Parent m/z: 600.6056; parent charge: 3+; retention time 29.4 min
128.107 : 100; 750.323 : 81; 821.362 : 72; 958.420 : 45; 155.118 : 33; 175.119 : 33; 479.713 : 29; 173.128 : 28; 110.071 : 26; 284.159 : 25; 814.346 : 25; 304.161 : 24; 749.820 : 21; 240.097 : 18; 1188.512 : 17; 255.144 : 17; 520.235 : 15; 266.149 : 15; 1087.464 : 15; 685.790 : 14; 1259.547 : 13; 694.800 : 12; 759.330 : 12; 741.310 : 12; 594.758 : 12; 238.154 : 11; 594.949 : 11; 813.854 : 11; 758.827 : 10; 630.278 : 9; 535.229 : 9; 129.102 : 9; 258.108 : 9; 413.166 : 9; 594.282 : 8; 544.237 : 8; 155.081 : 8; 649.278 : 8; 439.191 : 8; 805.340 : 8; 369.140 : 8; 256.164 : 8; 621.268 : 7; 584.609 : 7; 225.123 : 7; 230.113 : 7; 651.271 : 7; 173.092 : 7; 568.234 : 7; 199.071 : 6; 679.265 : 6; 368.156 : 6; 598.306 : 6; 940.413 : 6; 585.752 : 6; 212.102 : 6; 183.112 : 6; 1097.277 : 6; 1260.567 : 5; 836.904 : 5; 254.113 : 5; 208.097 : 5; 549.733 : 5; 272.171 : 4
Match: (ac)-LQQEATEHATESEER (prob. 0.99)
Formula: C72H114N22O32
Calculated monoisotopic mass: 1798.7969 Da
Cleavages seen: 12 of 14
Protein match: EMILIN-1 (EMILIN1, Q9Y6C2)
Protein positions: 692-706
Organism: Homo sapiens
Precursor neutral mass: 1798.795 Da
Order not fixed by the main ion series: L1-Q2, S12-E13
Fragment annotation:
128.107 : 100 (a1); 750.323 : 81 (y6); 821.362 : 72 (y7); 958.420 : 45 (y8); 155.118 : 33 (?); 175.119 : 33 (y1); 479.713 : 29 (y8^2+); 173.128 : 28 (?); 110.071 : 26 (Imm-H); 284.159 : 25 (b2); 814.346 : 25 (y14-NH3^2+); 304.161 : 24 (y2); 749.820 : 21 (y13-H2O^2+); 240.097 : 18 (QE-H2O internal); 1188.512 : 17 (y10); 255.144 : 17 (?); 520.235 : 15 (y4); 266.149 : 15 (b2-H2O); 1087.464 : 15 (y9); 685.790 : 14 (y12-H2O^2+); 1259.547 : 13 (y11); 694.800 : 12 (y12^2+); 759.330 : 12 (y13^2+ isotope); 741.310 : 12 (?); 594.758 : 12 (y10^2+); 238.154 : 11 (?); 594.949 : 11 (?); 813.854 : 11 (y14-H2O^2+); 758.827 : 10 (y13^2+); 630.278 : 9 (y11^2+); 535.229 : 9 (y9-H2O^2+); 129.102 : 9 (?); 258.108 : 9 (QE internal); 413.166 : 9 (?); 594.282 : 8 (b5-H2O); 544.237 : 8 (y9^2+); 155.081 : 8 (AT-H2O internal); 649.278 : 8 (y5); 439.191 : 8 (ATEH internal); 805.340 : 8 (?); 369.140 : 8 (?); 256.164 : 8 (a2); 621.268 : 7 (y11-H2O^2+); 584.609 : 7 (?); 225.123 : 7 (?); 230.113 : 7 (QE-CO internal); 651.271 : 7 (?); 173.092 : 7 (AT internal); 568.234 : 7 (?); 199.071 : 6 (?); 679.265 : 6 (?); 368.156 : 6 (TEH internal); 598.306 : 6 (?); 940.413 : 6 (y8-H2O); 585.752 : 6 (y10-H2O^2+); 212.102 : 6 (?); 183.112 : 6 (?); 1097.277 : 6 (?); 1260.567 : 5 (?); 836.904 : 5 (?); 254.113 : 5 (?); 208.097 : 5 (?); 549.733 : 5 (?); 272.171 : 4 (?)

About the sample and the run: The biological material was derived from Homo sapiens. Experimental condition: clinical group: histologically normal; time: adult; material: testis; extract: SDS-PAGE gel protein fractionation; method: gel fractionation, LTQ Orbitrap Elite; fraction: 07. The sample was digested using trypsin. Fragmentation method: HCD.